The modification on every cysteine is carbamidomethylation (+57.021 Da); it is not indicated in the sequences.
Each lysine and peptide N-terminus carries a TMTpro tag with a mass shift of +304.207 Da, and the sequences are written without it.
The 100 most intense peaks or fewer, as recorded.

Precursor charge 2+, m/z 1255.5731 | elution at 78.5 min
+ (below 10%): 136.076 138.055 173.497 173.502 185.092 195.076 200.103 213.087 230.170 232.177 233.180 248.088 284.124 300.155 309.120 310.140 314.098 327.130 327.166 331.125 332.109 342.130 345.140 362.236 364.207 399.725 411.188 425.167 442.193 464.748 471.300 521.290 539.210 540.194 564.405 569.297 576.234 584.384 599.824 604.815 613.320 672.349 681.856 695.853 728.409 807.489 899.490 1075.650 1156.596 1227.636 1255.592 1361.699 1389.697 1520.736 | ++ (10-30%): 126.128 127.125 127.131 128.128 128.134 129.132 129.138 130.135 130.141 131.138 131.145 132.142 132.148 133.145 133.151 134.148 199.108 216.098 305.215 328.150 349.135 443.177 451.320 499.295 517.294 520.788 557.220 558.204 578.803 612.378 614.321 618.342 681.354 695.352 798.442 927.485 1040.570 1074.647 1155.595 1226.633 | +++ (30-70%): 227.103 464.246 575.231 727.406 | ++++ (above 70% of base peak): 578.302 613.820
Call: GHLDAELDAYMAQTDPETND [99%]
Molecular formula: C99[13C]7H161N25[15N]2O41S
Precursor error: +3.1 ppm
Share of listed intensity explained: 58%
Cleavages seen: 14 of 19
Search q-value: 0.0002
Residues whose order the peaks leave open: A12-D15, P16-E17, N19-D20
Fragment matches:
- y5, 575.23
- b4, 727.41
- b8, 1155.60
- tag reporter, 130.14
- tag reporter, 130.14
- tag reporter, 133.15
- tag reporter, 127.13
- PET internal, 328.15
- tag reporter, 132.14
- tag reporter, 131.14
- tag reporter, 129.14
- tag reporter, 132.15
- tag reporter, 128.13
- tag reporter, 134.15
- b6, 927.49
- tag reporter, 127.13
- tag reporter, 129.13
- b2, 499.30
- tag reporter, 126.13
- tag reporter, 131.15
- y5-NH3, 558.20
- tag reporter, 133.15
- tag reporter, 128.13
- y5-H2O, 557.22
- b9, 1226.63
- b3, 612.38
- b5, 798.44
- y3, 349.14
- b7, 1040.57
- b10(2+), 695.35
- TDPE internal, 443.18
- intact tag, 305.22
- y3-NH3, 332.11
- b10, 1389.70
- DPE internal, 342.13
- y2, 248.09
- b1, 362.24
- PET-H2O internal, 310.14
- QTDP internal, 442.19
- a2, 471.30
- a3, 584.38
- a10, 1361.70
- y5 M+1, 576.23
- b10(2+) M+1, 695.85
- LDA internal, 300.16
- b8 M+1, 1156.60
- b4 M+1, 728.41
- QTD-H2O internal, 327.13
- a6, 899.49
- b11, 1520.74
- imm(Y), 136.08
- QTD internal, 345.14
- y3-H2O, 331.13
- b9 M+1, 1227.64

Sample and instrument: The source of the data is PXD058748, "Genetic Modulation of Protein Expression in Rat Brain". Origin (species): Rattus norvegicus. Sample conditions: material: whole brain. Digestion: trypsin. Spectra from Orbitrap Fusion, fragmentation method HCD.